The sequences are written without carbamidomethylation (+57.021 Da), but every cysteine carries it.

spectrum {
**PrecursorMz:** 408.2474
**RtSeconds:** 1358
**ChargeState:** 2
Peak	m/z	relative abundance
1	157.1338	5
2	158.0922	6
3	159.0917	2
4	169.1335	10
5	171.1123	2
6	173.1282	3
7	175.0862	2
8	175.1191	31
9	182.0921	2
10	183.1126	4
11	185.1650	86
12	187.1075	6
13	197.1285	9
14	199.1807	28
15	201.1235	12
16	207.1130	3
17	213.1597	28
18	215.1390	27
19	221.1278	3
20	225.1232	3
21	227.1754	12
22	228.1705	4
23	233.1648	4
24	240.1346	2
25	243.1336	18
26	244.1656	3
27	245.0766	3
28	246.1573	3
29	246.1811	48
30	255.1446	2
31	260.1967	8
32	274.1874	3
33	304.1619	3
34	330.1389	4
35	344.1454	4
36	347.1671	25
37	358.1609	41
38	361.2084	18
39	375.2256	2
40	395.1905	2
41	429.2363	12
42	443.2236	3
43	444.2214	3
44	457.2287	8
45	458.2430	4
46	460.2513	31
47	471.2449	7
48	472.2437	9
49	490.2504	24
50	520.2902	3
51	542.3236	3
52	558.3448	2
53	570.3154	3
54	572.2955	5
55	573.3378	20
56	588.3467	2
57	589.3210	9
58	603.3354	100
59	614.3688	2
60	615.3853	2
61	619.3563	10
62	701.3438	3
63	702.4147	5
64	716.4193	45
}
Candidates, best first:
1. VLLEDVK (prob. 0.98)
Calculated monoisotopic mass: 814.4800 Da | Mass error: +0.3 ppm | Explained intensity: 65%
Assignments: 185.1650 (a2); 199.1807 (internal LL-CO); 213.1597 (b2); 215.1390 (internal LE-CO); 225.1232 (internal LE-H2O); 227.1754 (internal LL); 228.1705 (y2-H2O); 243.1336 (internal LE); 245.0766 (internal ED); 246.1811 (y2); 344.1454 (internal EDV); 358.1609 (internal LED); 361.2084 (y3); 457.2287 (internal LEDV); 471.2449 (internal LLED); 472.2437 (y4-H2O); 490.2504 (y4); 570.3154 (b5); 603.3354 (y5); 716.4193 (y6)

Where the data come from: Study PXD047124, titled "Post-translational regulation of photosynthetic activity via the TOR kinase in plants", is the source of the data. Sample species: Nicotiana benthamiana. Recorded for this sample: material: leaf; treatment: biotin labelling; time: 2 h; extract: streptavidin enrichment of biotinylated proteins. The protease here was trypsin. The instrument was Q Exactive, and the fragmentation method was HCD.